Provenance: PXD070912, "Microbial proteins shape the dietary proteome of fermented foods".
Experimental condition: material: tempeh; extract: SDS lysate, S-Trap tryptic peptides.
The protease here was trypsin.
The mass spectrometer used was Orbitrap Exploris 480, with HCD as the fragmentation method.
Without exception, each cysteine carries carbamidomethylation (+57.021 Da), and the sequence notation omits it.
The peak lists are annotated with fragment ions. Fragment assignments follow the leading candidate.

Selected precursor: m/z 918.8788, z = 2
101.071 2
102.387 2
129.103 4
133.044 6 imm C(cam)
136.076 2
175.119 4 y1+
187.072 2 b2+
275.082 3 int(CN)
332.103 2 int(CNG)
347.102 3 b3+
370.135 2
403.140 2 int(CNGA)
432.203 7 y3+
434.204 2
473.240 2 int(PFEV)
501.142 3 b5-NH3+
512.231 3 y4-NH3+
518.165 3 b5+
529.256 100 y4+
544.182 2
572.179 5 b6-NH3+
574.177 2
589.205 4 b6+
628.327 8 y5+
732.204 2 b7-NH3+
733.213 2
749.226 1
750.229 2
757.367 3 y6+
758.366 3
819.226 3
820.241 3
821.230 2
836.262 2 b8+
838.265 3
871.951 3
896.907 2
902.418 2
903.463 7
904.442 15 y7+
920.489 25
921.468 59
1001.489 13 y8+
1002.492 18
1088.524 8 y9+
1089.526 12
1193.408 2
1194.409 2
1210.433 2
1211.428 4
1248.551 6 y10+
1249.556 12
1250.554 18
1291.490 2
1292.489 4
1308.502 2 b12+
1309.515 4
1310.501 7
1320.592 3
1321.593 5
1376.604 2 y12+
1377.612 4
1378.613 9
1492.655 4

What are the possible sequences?
1) ADCNGACSPFEVPPCR - 0.99

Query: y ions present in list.
y1, y3, y4, y5, y6, y7, y8, y9, y10 and y12.

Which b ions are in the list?
b2, b3, b5, b6, b8 and b12.

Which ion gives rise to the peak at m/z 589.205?
You are looking at b6+ at m/z 589.205, which corresponds to the first 6 residues (ADCNGA), charge 1+.